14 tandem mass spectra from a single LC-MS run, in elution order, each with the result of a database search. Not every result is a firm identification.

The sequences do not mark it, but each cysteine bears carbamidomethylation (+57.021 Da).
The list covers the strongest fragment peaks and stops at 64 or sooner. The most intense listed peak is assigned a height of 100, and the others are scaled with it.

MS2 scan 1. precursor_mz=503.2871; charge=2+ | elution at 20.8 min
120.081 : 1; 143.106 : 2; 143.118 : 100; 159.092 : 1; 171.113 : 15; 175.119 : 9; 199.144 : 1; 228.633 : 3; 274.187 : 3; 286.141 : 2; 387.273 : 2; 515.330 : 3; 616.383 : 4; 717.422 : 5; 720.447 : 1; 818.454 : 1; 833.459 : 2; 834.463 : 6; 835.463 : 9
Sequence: GIDTTQIVR isolated at M+3 [99%]
Marked peaks: 175.119 -> y1 +R, 274.187 -> y2 +V, 387.273 -> y3 +I, 515.330 -> y4 +Q, 616.383 -> y5 +T, 717.422 -> y6 +T, 171.113 -> b2 +GI, 286.141 -> b3 +D, 143.118 -> a2

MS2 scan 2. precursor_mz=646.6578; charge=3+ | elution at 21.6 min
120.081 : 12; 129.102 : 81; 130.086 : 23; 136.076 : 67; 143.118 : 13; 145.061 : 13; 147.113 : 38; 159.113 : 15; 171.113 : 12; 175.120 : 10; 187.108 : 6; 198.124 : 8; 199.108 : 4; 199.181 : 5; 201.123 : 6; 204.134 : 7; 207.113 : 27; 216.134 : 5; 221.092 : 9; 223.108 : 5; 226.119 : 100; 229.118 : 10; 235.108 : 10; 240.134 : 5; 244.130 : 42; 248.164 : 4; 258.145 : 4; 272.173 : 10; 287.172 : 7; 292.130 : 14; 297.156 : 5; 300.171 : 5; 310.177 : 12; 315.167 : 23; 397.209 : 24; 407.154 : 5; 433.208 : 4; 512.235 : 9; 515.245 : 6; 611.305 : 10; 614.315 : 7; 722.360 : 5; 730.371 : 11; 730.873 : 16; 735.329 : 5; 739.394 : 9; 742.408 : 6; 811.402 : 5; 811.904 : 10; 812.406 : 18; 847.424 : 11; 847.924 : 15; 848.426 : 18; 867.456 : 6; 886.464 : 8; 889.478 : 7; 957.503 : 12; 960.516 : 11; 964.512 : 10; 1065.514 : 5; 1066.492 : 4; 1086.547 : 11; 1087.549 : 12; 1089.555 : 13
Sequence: GSVAYGADKEAFKVDSYK isolated at M+3 [99%]
Marked peaks: 147.113 -> y1 +K, 310.177 -> y2 +Y, 397.209 -> y3 +S, 199.108 -> y3 2+, 512.235 -> y4 +D, 611.305 -> y5 +V, 739.394 -> y6 +K, 886.464 -> y7 +F, 957.503 -> y8 +A, 1086.547 -> y9 +E, 145.061 -> b2 +GS, 244.130 -> b3 +V, 315.167 -> b4 +A, 129.102 -> y1-H2O, 130.086 -> y1-NH3, 226.119 -> b3-H2O, 297.156 -> b4-H2O, 216.134 -> a3, 287.172 -> a4, 143.118 -> VA-CO internal, 159.113 -> SV-CO internal, 171.113 -> VA internal, 187.108 -> SV internal, 207.113 -> AY-CO internal, 221.092 -> YG internal, 235.108 -> AY internal, 240.134 -> KE-H2O internal, 258.145 -> KE internal, 292.130 -> AYG internal, 407.154 -> YGAD internal, 120.081 -> imm(F), 136.076 -> imm(Y), 1087.549 -> y9 isotope

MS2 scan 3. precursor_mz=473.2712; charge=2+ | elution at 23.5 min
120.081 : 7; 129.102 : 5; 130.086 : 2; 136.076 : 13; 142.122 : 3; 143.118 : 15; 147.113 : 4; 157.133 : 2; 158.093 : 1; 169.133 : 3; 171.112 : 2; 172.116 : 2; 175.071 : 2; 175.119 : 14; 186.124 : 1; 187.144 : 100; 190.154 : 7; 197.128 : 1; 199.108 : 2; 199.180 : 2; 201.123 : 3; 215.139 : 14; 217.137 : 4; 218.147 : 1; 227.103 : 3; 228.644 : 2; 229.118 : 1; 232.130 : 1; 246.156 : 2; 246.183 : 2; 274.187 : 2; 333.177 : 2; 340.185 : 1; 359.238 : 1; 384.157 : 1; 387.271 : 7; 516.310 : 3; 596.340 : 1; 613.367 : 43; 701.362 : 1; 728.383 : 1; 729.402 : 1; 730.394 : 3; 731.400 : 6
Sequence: TLDPELVR isolated at M+3 [99%]
Marked peaks: 175.119 -> y1 +R, 274.187 -> y2 +V, 387.271 -> y3 +L, 516.310 -> y4 +E, 613.367 -> y5 +P, 728.383 -> y6 +D, 215.139 -> b2 +TL, 158.093 -> y1-NH3, 596.340 -> y5-NH3, 197.128 -> b2-H2O, 187.144 -> a2, 199.108 -> PE-CO internal, 201.123 -> LD-CO internal, 227.103 -> PE internal, 229.118 -> LD internal, 340.185 -> PEL internal

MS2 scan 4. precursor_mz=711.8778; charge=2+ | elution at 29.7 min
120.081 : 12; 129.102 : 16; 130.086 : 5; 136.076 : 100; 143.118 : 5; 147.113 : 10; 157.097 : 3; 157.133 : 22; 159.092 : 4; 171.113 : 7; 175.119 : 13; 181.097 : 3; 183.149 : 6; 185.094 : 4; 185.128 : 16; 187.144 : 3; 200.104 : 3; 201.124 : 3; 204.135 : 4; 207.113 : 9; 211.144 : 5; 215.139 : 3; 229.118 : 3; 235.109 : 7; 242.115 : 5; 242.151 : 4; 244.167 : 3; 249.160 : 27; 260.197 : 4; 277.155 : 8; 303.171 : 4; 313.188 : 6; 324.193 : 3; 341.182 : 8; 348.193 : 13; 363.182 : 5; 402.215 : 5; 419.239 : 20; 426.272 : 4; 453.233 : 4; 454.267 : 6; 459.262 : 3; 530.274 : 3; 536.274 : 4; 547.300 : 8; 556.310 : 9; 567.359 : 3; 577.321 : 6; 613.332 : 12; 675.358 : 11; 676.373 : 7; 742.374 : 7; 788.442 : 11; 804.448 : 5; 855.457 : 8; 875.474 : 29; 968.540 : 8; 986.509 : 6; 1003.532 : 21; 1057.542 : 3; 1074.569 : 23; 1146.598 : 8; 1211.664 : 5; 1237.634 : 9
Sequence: ALYAQSLQQPFR isolated at M+1 [90%]
Marked peaks: 175.119 -> y1 +R, 419.239 -> y3 +PF, 547.300 -> y4 +Q, 675.358 -> y5 +Q, 788.442 -> y6 +L, 1074.569 -> y9 +AQS, 1237.634 -> y10 +Y, 185.128 -> b2 +AL, 348.193 -> b3 +Y, 402.215 -> y3-NH3, 530.274 -> y4-NH3, 1057.542 -> y9-NH3, 157.133 -> a2, 200.104 -> AQ internal, 201.124 -> SL internal, 207.113 -> YA-CO internal, 235.109 -> YA internal, 242.151 -> LQ internal, 249.160 -> LY-CO internal, 277.155 -> LY internal, 120.081 -> imm(F), 136.076 -> imm(Y)

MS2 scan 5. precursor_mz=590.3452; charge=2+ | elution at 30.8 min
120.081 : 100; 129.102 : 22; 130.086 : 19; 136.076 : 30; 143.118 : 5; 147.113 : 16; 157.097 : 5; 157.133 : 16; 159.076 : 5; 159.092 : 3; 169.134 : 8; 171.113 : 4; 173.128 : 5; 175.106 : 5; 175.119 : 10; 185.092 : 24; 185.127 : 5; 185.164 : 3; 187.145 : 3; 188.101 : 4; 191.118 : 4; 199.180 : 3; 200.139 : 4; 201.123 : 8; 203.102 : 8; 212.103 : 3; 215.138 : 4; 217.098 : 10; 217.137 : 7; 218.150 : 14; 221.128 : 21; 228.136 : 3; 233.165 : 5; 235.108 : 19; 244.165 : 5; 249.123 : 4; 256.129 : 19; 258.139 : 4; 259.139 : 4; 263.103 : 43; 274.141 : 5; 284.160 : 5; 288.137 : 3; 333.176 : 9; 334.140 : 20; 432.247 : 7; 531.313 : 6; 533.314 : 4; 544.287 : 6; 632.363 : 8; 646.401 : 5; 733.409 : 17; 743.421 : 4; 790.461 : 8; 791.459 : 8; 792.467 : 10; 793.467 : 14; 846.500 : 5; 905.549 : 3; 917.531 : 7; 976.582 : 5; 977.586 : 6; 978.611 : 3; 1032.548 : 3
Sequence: TTAIFINQIR isolated at M+3 [35%]
Marked peaks: 175.119 -> y1 +R, 790.461 -> y6, 203.102 -> b2 +TT, 274.141 -> b3 +A, 185.092 -> b2-H2O, 256.129 -> b3-H2O, 743.421 -> b7-H2O, 175.106 -> a2, 120.081 -> imm(F), 791.459 -> y6 isotope, 792.467 -> y6 2nd isotope, 793.467 -> y6 3rd isotope

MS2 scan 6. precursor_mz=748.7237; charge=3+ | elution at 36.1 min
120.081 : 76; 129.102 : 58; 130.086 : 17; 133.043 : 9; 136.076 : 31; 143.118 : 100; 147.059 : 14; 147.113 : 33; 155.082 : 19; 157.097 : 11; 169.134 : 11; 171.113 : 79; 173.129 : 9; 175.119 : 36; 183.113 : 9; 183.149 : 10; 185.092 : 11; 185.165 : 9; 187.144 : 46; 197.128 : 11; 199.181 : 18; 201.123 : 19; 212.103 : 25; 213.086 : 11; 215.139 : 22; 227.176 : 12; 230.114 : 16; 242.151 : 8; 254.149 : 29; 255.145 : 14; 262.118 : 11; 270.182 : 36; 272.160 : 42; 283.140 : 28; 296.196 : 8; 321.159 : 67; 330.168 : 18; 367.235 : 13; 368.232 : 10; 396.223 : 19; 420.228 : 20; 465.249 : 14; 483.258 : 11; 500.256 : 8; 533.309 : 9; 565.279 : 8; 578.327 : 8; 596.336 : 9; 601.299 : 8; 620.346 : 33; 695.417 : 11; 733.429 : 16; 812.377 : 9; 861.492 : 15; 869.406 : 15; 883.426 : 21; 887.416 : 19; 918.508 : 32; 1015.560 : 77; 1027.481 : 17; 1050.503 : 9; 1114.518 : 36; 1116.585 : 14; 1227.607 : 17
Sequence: unassigned

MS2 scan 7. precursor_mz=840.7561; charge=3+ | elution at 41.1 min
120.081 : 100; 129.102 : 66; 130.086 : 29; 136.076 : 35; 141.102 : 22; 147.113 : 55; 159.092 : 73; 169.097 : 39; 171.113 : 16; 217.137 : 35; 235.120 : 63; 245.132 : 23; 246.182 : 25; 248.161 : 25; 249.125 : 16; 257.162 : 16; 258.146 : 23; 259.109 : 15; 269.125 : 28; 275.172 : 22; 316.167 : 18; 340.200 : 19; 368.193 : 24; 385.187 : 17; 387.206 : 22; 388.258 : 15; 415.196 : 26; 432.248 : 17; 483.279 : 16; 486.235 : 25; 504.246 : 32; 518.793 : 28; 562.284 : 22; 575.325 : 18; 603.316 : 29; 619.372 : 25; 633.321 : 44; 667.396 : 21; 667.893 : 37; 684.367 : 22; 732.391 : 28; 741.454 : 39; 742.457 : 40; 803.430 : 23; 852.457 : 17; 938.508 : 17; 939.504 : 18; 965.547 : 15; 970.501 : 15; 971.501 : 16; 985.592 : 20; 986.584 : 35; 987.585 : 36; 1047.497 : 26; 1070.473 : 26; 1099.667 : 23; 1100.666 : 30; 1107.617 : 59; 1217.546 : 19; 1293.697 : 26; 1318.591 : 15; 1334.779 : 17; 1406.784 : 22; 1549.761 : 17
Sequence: EFGVAVPNGVPAFSVDEAVANAETK isolated at M+2 [90%]
Marked peaks: 147.113 -> y1 +K, 248.161 -> y2 +T, 562.284 -> y5 +NAE, 633.321 -> y6 +A, 732.391 -> y7 +V, 803.430 -> y8 +A, 1047.497 -> y10 +DE, 504.246 -> b5, 603.316 -> b6 +V, 970.501 -> b10, 129.102 -> y1-H2O, 130.086 -> y1-NH3, 259.109 -> b2-H2O, 415.196 -> b4-H2O, 486.235 -> b5-H2O, 249.125 -> a2, 269.125 -> PNG internal, 316.167 -> PAF internal, 368.193 -> VPNG internal, 120.081 -> imm(F), 971.501 -> b10 isotope

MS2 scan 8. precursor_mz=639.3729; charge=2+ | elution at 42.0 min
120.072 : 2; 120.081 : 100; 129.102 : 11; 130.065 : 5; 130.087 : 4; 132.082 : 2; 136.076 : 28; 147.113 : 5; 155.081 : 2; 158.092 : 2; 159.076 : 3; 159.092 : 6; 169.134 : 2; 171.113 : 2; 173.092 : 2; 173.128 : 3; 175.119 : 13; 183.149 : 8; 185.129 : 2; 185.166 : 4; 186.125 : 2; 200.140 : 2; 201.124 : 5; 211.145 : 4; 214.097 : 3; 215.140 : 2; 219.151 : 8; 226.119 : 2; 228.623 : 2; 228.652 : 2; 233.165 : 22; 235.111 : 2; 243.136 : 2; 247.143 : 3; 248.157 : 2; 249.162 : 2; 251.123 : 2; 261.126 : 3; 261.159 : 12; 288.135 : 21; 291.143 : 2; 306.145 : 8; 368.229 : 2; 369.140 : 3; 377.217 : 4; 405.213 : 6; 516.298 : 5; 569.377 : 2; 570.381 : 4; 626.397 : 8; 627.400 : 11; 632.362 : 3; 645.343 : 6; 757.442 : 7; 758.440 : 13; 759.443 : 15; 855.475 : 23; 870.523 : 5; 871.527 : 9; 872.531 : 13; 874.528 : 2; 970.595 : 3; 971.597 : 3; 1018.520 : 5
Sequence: ASFVIMGPLLAR isolated at M+3 [99%]
Marked peaks: 175.119 -> y1 +R, 569.377 -> y5, 626.397 -> y6 +G, 757.442 -> y7 +M, 870.523 -> y8 +I, 159.076 -> b2 +AS, 306.145 -> b3 +F, 405.213 -> b4 +V, 158.092 -> y1-NH3, 288.135 -> b3-H2O, 377.217 -> a4, 120.081 -> imm(F), 570.381 -> y5 isotope, 627.400 -> y6 isotope, 758.440 -> y7 isotope, 759.443 -> y7 2nd isotope, 871.527 -> y8 isotope, 872.531 -> y8 2nd isotope

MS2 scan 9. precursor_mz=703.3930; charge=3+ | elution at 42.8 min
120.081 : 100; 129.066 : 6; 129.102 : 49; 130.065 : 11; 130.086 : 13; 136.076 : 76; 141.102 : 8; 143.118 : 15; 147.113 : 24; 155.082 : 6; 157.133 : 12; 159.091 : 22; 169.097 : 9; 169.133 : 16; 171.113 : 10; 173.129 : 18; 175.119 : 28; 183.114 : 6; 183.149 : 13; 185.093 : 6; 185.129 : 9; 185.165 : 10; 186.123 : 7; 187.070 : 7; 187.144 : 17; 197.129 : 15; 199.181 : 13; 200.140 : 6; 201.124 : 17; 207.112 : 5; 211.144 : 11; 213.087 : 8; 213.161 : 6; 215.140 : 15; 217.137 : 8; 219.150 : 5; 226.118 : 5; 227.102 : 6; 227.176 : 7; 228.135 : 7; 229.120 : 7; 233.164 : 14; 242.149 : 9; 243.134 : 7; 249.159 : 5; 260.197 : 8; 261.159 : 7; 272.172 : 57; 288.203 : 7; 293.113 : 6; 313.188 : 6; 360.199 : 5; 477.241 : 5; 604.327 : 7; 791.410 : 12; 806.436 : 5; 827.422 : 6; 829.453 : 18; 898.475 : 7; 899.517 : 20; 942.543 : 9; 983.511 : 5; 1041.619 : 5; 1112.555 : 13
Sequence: no reliable match

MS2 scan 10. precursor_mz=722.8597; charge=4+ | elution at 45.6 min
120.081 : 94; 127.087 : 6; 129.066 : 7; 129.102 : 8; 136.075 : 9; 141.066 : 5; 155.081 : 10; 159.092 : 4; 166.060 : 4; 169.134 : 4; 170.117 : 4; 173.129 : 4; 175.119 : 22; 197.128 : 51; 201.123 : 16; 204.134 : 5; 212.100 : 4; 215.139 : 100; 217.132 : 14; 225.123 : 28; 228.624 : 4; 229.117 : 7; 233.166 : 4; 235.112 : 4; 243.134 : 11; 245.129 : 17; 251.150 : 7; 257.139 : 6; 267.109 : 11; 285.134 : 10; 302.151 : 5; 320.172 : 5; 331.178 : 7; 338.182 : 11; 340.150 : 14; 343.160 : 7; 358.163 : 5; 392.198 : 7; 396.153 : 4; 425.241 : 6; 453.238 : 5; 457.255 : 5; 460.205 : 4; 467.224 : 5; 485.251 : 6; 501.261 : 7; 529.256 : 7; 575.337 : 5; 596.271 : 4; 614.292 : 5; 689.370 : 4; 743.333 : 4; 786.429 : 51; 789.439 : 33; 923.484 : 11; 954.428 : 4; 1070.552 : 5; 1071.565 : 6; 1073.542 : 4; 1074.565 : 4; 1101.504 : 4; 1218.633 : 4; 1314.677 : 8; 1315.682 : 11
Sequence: ELDLFSLHEEGPGFPFFHPNGMVIR isolated at M+3 [90%]
Marked peaks: 175.119 -> y1 +R, 575.337 -> y5, 689.370 -> y6 +N, 786.429 -> y7 +P, 923.484 -> y8 +H, 1070.552 -> y9 +F, 1314.677 -> y11 +PF, 243.134 -> b2 +EL, 358.163 -> b3 +D, 251.150 -> y4-NH3 2+, 225.123 -> b2-H2O, 340.150 -> b3-H2O, 453.238 -> b4-H2O, 215.139 -> a2, 127.087 -> GP-CO internal, 155.081 -> GP internal, 173.129 -> SL-CO internal, 201.123 -> SL internal, 217.132 -> FP-CO internal, 229.117 -> LD internal, 245.129 -> FP internal, 257.139 -> FH-CO internal, 267.109 -> HE internal, 285.134 -> FH internal, 302.151 -> PGF internal, 320.172 -> SLH-H2O internal, 338.182 -> SLH internal, 392.198 -> FPF internal, 396.153 -> HEE internal, 467.224 -> SLHE internal, 485.251 -> FSLH internal, 529.256 -> PFFH internal, 120.081 -> imm(F), 1315.682 -> y11 isotope

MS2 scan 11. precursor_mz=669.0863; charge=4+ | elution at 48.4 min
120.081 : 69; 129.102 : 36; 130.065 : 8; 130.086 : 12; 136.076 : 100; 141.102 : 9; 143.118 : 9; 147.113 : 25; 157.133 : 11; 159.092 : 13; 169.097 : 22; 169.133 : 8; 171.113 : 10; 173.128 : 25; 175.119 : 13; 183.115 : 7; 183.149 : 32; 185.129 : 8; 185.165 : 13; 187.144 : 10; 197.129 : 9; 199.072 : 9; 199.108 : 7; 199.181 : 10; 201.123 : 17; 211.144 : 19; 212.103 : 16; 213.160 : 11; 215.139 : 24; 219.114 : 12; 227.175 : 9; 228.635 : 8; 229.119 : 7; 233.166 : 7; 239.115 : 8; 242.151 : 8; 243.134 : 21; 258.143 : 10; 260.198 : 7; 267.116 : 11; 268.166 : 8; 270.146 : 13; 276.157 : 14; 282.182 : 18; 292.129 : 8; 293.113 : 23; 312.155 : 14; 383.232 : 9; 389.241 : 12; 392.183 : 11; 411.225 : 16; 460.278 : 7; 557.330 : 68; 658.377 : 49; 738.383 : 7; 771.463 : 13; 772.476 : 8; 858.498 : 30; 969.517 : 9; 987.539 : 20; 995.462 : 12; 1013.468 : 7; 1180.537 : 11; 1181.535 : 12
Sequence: NPGEAEFHQAVYEVLESITPAIEK isolated at M+2 [85%]
Marked peaks: 147.113 -> y1 +K, 276.157 -> y2 +E, 389.241 -> y3 +I, 460.278 -> y4 +A, 557.330 -> y5 +P, 658.377 -> y6 +T, 771.463 -> y7 +I, 858.498 -> y8 +S, 987.539 -> y9 +E, 212.103 -> b2 +NP, 1180.537 -> b11, 129.102 -> y1-H2O, 130.086 -> y1-NH3, 258.143 -> y2-H2O, 969.517 -> y9-H2O, 141.102 -> PA-CO internal, 143.118 -> AV-CO internal, 157.133 -> AI-CO internal, 169.097 -> PA internal, 171.113 -> AV internal, 173.128 -> SI-CO internal, 183.115 -> SI-H2O internal, 185.129 -> AI internal, 185.165 -> VL-CO internal, 187.144 -> IT-CO internal, 197.129 -> IT-H2O internal, 199.108 -> TP internal, 201.123 -> SI internal, 213.160 -> VL internal, 215.139 -> IT internal, 229.119 -> EV internal, 243.134 -> LE internal, 270.146 -> TPA internal, 282.182 -> PAI internal, 293.113 -> YE internal, 383.232 -> ITPA internal, 392.183 -> VYE internal, 411.225 -> PAIE internal, 120.081 -> imm(F), 136.076 -> imm(Y), 1181.535 -> b11 isotope

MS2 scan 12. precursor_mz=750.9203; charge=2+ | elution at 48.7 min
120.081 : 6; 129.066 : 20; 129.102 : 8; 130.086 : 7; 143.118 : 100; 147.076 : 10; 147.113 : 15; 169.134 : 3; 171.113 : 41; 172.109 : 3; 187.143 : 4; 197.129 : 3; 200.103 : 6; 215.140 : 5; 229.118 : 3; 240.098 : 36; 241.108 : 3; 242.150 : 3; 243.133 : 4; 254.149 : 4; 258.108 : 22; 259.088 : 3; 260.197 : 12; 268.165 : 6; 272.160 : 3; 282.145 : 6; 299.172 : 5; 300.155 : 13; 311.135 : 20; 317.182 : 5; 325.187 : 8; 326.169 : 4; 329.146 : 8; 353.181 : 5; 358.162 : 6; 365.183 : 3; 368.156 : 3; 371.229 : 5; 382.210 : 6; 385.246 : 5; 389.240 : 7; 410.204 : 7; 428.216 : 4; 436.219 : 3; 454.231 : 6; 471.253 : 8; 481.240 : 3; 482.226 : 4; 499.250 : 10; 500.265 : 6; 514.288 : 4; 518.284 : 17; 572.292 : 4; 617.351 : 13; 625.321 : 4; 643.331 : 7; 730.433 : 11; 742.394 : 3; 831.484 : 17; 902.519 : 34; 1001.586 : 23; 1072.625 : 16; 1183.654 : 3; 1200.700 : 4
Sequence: GIEQAVATLVEEIK isolated at M+1 [99%]
Marked peaks: 147.113 -> y1 +K, 260.197 -> y2 +I, 389.240 -> y3 +E, 518.284 -> y4 +E, 617.351 -> y5 +V, 730.433 -> y6 +L, 831.484 -> y7 +T, 902.519 -> y8 +A, 1001.586 -> y9 +V, 1072.625 -> y10 +A, 171.113 -> b2 +GI, 300.155 -> b3 +E, 428.216 -> b4 +Q, 499.250 -> b5 +A, 129.102 -> y1-H2O, 130.086 -> y1-NH3, 371.229 -> y3-H2O, 1183.654 -> y11-NH3, 282.145 -> b3-H2O, 410.204 -> b4-H2O, 481.240 -> b5-H2O, 482.226 -> b5-NH3, 143.118 -> a2, 272.160 -> a3, 471.253 -> a5, 172.109 -> QA-CO internal, 187.143 -> TL-CO internal, 197.129 -> TL-H2O internal, 200.103 -> QA internal, 215.140 -> TL internal, 229.118 -> VE internal, 240.098 -> EQ-H2O internal, 242.150 -> AVA internal, 243.133 -> IE internal, 258.108 -> EQ internal, 299.172 -> QAV internal, 311.135 -> EQA-H2O internal, 329.146 -> EQA internal, 358.162 -> VEE internal, 385.246 -> VATL internal

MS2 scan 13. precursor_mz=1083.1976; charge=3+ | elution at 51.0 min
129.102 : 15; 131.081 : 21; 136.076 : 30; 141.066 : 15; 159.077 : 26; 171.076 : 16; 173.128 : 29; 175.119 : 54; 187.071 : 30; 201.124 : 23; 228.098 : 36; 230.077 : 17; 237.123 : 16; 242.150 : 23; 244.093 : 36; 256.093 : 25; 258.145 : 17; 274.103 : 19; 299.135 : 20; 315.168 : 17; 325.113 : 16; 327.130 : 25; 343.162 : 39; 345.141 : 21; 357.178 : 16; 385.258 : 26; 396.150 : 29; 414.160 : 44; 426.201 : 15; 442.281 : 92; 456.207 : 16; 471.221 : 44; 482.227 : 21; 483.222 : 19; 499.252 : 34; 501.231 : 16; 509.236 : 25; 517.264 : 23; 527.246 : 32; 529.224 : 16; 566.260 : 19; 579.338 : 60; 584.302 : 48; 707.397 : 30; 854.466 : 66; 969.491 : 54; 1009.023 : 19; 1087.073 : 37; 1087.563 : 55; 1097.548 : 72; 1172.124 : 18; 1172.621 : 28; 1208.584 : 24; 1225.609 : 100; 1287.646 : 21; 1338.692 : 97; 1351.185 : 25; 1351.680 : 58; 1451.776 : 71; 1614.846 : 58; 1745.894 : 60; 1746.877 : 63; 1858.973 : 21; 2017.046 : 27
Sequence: ADGTSLGADDGIGVSAIMYLLQQDFQHGPIR isolated at M+2 [90%]
Marked peaks: 175.119 -> y1 +R, 385.258 -> y3 +PI, 442.281 -> y4 +G, 579.338 -> y5 +H, 707.397 -> y6 +Q, 854.466 -> y7 +F, 969.491 -> y8 +D, 1097.548 -> y9 +Q, 1225.609 -> y10 +Q, 1338.692 -> y11 +L, 1451.776 -> y12 +L, 1614.846 -> y13 +Y, 1745.894 -> y14 +M, 1858.973 -> y15 +I, 2017.046 -> y17 +SA, 1009.023 -> y17 2+, 1087.073 -> y19 2+ +GV, 1172.124 -> y21 2+ +GI, 1351.185 -> y25 2+, 187.071 -> b2 +AD, 244.093 -> b3 +G, 345.141 -> b4 +T, 1208.584 -> y10-NH3, 327.130 -> b4-H2O, 414.160 -> b5-H2O, 527.246 -> b6-H2O, 159.077 -> a2, 173.128 -> SL-CO internal, 201.124 -> SL internal, 242.150 -> LQ internal, 256.093 -> DGT-H2O internal, 258.145 -> SLG internal, 274.103 -> DGT internal, 315.168 -> GVSA internal, 343.162 -> DGIG internal, 357.178 -> LGAD internal, 136.076 -> imm(Y), 1172.621 -> y21 2+ isotope, 1351.680 -> y25 2+ isotope

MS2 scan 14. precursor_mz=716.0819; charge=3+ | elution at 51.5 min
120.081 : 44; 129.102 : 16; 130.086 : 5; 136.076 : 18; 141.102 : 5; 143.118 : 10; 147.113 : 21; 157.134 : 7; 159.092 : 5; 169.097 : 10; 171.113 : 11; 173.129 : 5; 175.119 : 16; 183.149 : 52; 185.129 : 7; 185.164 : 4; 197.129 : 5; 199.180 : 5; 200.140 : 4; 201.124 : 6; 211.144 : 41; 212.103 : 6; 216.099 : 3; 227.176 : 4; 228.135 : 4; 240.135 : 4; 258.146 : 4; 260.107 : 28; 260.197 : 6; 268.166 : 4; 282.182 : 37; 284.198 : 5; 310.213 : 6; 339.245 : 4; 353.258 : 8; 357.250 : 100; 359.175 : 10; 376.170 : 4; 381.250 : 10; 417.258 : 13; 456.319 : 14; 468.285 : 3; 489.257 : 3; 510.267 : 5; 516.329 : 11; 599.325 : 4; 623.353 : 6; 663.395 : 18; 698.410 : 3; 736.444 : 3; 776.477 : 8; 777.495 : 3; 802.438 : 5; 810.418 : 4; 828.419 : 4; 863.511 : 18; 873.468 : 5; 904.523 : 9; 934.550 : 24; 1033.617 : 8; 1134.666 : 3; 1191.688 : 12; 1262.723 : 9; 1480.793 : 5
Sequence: LGIPLAVSMAGTVASLFVGGKR isolated at M+2 [99%]
Marked peaks: 175.119 -> y1 +R, 417.258 -> y4 +GGK, 516.329 -> y5 +V, 663.395 -> y6 +F, 776.477 -> y7 +L, 863.511 -> y8 +S, 934.550 -> y9 +A, 1033.617 -> y10 +V, 1134.666 -> y11 +T, 1191.688 -> y12 +G, 1262.723 -> y13 +A, 1480.793 -> y15 +SM, 171.113 -> b2 +LG, 284.198 -> b3 +I, 381.250 -> b4 +P, 623.353 -> y13-NH3 2+, 143.118 -> a2, 353.258 -> a4, 240.135 -> AVS-H2O internal, 258.146 -> AVS internal, 260.107 -> MAG internal, 268.166 -> GIP internal, 282.182 -> PLA internal, 468.285 -> PLAVS internal, 599.325 -> PLAVSM internal, 120.081 -> imm(F)

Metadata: Proteins were cut into peptides with trypsin. Mass spectrometer Q Exactive HF, fragmentation HCD.